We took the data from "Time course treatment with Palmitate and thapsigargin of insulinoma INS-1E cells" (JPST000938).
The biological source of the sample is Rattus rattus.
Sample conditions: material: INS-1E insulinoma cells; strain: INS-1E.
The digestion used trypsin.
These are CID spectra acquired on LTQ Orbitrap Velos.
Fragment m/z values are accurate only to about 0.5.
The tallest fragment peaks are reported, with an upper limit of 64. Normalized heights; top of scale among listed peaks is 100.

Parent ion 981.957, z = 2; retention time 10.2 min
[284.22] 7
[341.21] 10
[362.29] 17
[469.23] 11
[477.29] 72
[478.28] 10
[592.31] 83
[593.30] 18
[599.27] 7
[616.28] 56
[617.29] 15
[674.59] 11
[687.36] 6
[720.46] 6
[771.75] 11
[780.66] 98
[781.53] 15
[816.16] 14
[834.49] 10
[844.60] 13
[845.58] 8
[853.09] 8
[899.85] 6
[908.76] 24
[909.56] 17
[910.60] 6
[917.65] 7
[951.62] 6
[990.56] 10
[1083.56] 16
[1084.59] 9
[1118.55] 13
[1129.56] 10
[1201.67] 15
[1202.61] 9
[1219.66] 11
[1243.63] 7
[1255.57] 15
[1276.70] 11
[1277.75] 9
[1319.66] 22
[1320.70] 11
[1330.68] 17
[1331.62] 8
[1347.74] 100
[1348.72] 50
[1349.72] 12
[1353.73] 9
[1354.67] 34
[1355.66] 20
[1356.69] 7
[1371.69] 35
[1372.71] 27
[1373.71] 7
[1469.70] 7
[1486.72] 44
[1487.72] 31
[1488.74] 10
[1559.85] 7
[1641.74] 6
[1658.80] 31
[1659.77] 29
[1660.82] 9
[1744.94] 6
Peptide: [iTRAQ8plex]-GDDQNRQTGAPDAGQE
Est. probability: 0.99
Bonds covered: 14 of 15; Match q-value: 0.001; Protein: T-complex protein 1 subunit gamma (Cct3, Q6P502); Precursor neutral mass: 1961.899 Da; Order taken from the database: P11-D12
Assigned peaks:
b1: 362.29
b2: 477.29
b2+i: 478.28
b3: 592.31
b3+i: 593.30
y6-17: 599.27
y6: 616.28
y6+i: 617.29
b10(2+): 674.59
y7: 687.36
b4: 720.46
b12(2+): 780.66
b13(2+): 816.16
b5: 834.49
b14(2+): 844.60
b15(2+): 908.76
b6: 990.56
b7: 1118.55
y11: 1129.56
b8-18: 1201.67
b8: 1219.66
y12: 1243.63
b9: 1276.70
b9+i: 1277.75
a10: 1319.66
b10-17: 1330.68
b10-17+i: 1331.62
b10: 1347.74
b10+i: 1348.72
y13-18: 1353.73
y13-17: 1354.67
y13-17+i: 1355.66
y13: 1371.69
y13+i: 1372.71
y14-17: 1469.70
y14: 1486.72
y14+i: 1487.72
b12: 1559.85